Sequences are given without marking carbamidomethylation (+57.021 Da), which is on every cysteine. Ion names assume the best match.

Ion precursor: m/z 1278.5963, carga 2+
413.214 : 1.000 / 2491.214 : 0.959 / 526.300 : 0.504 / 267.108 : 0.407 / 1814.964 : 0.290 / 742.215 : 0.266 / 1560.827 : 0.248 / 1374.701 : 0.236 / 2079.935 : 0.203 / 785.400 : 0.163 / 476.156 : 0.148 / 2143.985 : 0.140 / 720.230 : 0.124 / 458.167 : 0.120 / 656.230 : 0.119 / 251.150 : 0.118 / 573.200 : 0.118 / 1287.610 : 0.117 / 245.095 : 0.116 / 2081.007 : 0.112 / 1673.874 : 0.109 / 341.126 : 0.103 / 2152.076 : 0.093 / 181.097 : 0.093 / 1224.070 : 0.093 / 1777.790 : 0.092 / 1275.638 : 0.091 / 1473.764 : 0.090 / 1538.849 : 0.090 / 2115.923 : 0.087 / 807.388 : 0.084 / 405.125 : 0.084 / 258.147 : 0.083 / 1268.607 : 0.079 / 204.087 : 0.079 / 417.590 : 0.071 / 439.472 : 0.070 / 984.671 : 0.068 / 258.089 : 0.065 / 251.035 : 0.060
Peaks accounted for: no assignments
Peptide call: no reliable match
Precursor neutral mass: 2555.178 Da

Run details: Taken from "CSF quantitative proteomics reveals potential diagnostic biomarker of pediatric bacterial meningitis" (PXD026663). The sample derives from Homo sapiens. Recorded for this sample: material: cerebrospinal fluid. Digestion: trypsin. The mass spectrometer was Q Exactive. These are deconvoluted peaks, so an ion of higher charge, the precursor included, can appear at its 1+ m/z.